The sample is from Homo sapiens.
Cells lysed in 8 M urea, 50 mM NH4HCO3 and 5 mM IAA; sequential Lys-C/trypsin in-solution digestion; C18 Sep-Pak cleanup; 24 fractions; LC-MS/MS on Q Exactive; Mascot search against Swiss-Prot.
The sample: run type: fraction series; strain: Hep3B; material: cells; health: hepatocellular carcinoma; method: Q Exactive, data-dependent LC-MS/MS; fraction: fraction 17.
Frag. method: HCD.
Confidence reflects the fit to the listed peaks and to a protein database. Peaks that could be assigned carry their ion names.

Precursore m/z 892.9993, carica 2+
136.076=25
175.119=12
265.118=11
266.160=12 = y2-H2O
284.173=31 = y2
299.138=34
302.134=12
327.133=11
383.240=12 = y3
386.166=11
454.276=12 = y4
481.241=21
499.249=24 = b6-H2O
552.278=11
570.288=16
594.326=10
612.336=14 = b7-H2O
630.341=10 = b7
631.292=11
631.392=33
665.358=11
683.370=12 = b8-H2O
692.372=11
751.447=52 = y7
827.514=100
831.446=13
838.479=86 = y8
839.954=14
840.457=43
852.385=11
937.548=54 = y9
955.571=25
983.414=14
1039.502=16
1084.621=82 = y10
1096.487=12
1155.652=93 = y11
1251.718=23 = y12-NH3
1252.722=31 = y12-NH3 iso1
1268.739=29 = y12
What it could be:
  LSTGGTLAFVSPSLAVHK	0.99
PTMs: none
Chemical formula: C81H133N21O24
Mass error: +0.5 ppm
Intensity explained: 54%
Backbone bonds with an ion: 9 of 17
Protein: Transcriptional repressor p66-alpha (GATAD2A, Q86YP4)
Protein's organism: Homo sapiens
Order taken from the database: L1-T6, P12-L14, H17-K18